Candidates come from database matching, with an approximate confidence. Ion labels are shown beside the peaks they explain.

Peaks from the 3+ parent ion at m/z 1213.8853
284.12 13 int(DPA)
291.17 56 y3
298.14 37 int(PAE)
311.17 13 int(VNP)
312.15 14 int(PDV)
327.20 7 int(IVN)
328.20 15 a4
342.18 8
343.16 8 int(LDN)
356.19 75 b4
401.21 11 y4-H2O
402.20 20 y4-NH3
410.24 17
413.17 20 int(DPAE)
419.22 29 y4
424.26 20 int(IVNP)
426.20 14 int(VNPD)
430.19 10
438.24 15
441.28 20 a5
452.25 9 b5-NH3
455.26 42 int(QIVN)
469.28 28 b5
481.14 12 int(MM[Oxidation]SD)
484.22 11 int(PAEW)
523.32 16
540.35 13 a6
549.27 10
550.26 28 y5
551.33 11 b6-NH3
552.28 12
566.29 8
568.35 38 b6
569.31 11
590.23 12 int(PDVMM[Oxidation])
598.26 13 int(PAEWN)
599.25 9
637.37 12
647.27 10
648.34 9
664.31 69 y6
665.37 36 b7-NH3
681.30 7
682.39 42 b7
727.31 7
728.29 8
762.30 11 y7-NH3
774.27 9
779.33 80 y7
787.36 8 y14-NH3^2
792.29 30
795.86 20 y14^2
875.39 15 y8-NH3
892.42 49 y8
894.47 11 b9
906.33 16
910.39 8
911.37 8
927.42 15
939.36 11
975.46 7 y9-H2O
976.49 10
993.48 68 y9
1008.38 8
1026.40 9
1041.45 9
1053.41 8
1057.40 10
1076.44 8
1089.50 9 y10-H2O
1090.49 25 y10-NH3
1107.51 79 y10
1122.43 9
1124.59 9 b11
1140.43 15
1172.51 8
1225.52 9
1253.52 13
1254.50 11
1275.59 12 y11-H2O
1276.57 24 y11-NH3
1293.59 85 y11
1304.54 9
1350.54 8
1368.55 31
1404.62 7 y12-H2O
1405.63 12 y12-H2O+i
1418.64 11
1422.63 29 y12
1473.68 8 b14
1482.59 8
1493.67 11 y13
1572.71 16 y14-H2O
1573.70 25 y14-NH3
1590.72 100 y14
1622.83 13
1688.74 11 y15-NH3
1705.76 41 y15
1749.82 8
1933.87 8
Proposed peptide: IGGQIVNPDVMM[Oxidation]SDFSGGIDPAEWNTLDNMQSGK
P(correct): 60%
Other candidates: IGGQIVNPDVM[Oxidation]MSDFSGGIDPAEWNTLDNMQSGK - 35%
The peaks do not settle the modification site.
Species: Dreissena polymorpha

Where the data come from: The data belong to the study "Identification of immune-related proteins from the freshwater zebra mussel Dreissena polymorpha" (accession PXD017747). The analysed material came from Dreissena polymorpha. Protein cleavage by trypsin. Instrument = Q Exactive HF.